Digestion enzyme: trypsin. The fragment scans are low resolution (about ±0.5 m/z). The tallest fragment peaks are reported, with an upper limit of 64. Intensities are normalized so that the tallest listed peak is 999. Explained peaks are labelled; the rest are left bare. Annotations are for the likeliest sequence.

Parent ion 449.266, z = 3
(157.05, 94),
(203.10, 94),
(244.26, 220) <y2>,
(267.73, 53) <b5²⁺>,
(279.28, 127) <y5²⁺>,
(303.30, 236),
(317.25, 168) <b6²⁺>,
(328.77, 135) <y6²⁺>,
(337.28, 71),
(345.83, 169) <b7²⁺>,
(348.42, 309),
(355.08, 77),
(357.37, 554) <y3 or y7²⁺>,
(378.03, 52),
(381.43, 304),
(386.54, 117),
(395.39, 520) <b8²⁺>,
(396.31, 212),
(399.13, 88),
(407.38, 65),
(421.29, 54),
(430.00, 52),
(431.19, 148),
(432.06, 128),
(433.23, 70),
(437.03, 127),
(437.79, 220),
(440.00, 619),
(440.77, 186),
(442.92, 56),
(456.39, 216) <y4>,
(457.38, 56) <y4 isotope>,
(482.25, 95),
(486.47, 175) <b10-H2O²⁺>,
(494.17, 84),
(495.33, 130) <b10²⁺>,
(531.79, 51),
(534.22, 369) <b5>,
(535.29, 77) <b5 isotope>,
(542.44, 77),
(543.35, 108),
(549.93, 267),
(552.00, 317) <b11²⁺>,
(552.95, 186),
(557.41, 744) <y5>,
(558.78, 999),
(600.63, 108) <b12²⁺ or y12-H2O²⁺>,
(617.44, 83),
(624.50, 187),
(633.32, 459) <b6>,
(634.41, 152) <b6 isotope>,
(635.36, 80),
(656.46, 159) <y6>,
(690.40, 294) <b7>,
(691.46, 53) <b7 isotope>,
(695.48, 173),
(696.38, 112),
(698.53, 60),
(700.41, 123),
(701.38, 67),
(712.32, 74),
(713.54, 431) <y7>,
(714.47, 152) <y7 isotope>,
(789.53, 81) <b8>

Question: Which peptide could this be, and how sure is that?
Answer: KGQYGVGVTVLPK, 99%